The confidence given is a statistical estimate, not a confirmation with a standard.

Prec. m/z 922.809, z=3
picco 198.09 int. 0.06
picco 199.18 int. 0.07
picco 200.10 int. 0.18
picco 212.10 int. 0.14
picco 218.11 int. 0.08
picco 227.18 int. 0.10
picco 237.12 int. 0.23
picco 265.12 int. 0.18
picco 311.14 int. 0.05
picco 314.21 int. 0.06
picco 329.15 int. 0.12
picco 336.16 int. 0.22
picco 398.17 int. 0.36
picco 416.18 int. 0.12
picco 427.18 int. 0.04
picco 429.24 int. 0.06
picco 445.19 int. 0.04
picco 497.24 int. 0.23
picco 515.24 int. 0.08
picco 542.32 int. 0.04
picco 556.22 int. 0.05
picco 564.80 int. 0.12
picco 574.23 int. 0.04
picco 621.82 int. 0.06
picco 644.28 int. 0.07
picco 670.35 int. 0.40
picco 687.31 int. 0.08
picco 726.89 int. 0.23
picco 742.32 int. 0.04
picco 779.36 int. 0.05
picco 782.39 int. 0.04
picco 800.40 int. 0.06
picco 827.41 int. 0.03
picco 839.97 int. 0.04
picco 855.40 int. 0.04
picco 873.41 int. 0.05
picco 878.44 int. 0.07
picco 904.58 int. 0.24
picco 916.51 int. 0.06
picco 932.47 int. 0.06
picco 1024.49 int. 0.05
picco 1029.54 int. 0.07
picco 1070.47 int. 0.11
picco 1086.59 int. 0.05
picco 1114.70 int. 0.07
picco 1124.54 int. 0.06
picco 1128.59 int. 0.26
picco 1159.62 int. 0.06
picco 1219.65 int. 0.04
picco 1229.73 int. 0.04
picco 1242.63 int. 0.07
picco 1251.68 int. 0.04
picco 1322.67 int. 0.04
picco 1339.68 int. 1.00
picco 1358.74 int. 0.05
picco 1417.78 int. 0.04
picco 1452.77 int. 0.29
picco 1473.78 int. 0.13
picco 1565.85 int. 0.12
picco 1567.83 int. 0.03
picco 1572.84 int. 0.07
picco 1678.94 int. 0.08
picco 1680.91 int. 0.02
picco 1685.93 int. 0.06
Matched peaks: 199.18 is internal IL-CO, 200.10 is internal AQ, 212.10 is internal PN, 227.18 is internal IL, 311.14 is b3-H2O, 314.21 is internal SIL, 329.15 is b3, 398.17 is b4-H2O, 416.18 is b4, 429.24 is internal DSIL, 445.19 is internal SVEE, 497.24 is b5-H2O, 515.24 is b5, 564.80 is y9(2+), 621.82 is y10(2+), 644.28 is b6, 670.35 is y11(2+), 726.89 is y12(2+), 839.97 is y14(2+), 916.51 is y7, 1128.59 is y9, 1242.63 is y10, 1322.67 is y11-NH3, 1339.68 is y11, 1452.77 is y12, 1565.85 is y13, 1678.94 is y14
Top hit: (+42.01)-SAQSVEEDSILIIPNPDEEEKILR (90%)
Modified residues: acetylation on the N-terminus
Share of listed intensity explained: 62%
Bond coverage: 11 of 23
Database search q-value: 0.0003
Protein's organism: Mus musculus
Probable co-eluting peptide: TYALFIGDTVLVDEDGPATILTSVKK [z=3] - 265.12 is b2, 336.16 is b3, 1473.78 is y14, 1572.84 is y15, 1685.93 is y16

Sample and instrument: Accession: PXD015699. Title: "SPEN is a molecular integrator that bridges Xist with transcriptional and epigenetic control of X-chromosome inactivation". The specimen is from Mus musculus. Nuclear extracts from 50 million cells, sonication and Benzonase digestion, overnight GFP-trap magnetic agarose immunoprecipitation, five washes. Proteins were proteolysed with trypsin. The mass spectrometer used was Q Exactive HF-X, with HCD as the fragmentation method.